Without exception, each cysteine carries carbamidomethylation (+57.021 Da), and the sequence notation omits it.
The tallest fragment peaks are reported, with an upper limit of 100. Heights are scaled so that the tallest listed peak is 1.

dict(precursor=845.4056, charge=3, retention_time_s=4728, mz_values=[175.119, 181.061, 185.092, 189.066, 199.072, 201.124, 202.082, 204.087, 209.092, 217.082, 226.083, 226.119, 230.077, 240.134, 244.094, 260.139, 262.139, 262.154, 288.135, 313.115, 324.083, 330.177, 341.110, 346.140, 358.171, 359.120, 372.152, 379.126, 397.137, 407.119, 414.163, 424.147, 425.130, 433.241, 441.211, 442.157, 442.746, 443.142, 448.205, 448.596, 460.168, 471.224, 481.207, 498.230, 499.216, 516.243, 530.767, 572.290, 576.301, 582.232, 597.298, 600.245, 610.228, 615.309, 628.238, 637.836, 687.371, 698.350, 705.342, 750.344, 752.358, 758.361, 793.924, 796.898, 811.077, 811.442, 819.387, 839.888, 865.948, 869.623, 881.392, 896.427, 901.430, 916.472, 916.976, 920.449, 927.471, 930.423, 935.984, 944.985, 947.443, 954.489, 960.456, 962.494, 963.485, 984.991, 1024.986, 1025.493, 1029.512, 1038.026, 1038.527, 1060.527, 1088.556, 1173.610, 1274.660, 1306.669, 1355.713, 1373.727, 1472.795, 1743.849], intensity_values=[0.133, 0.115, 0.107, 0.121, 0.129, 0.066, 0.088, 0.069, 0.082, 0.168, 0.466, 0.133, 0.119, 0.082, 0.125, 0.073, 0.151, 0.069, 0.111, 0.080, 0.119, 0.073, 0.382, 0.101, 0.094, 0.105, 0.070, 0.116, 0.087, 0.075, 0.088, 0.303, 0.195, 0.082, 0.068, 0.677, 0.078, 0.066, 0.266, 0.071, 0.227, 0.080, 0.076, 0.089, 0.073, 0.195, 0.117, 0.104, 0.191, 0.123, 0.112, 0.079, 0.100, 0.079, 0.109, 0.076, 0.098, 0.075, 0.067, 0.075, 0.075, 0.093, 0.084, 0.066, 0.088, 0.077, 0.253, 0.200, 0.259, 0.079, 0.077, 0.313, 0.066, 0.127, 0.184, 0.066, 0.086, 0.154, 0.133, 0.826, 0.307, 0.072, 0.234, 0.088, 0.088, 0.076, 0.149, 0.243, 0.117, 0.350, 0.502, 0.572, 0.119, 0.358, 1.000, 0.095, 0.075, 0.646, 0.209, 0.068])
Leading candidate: ENDTWGTGSNVVTILQNEKGEDK
Confidence: confident, 99%
Mods: none
Elemental formula: C106H168N30O42
Matched intensity: 63%
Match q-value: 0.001
Source protein: 70 kDa neurofilament protein (Q01241)
Location: 583-605
Measured neutral mass: 2533.195 Da
Fragment ions: 1274.66 [y11+], 944.99 [y18++], 442.16 [b4-H2O+], 1373.73 [y12+], 1060.53 [y9+], 1038.53 [y19++ iso1], 226.08 [b2-H2O+], 341.11 [b3-H2O+], 1173.61 [y10+], 1038.03 [y19++], 947.44 [y8+], 448.21 [y4+], 865.95 [y16++], 819.39 [y7+], 460.17 [b4+], 1472.80 [y13+], 576.30 [y5+], 916.98 [y17++ iso1], 217.08 [DT internal], 930.42 [y8-NH3+], 262.14 [y2+], 935.98 [y18-H2O++], 199.07 [DT-H2O internal], 916.47 [y17++], 244.09 [b2+], 1088.56 [y20++], 230.08 [ND internal], 530.77 [y9++], 1029.51 [y19-NH3++], 288.14 [TW internal], 628.24 [b5-H2O+], 359.12 [b3+], 687.37 [y12++], 358.17 [GSNV internal], 202.08 [SN internal], 793.92 [y14++], 637.84 [y11++], 1355.71 [y12-H2O+], 260.14 [TW-CO internal], 372.15 [QNE internal], 705.34 [y6+], 443.14 [b4-NH3+], 201.12 [VT internal]

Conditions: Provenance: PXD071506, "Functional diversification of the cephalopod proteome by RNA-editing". Species listed for the study: Homo sapiens and Doryteuthis pealeii. Digestion protease: trypsin. MS2 spectra: HCD, acquired on Orbitrap Exploris 480.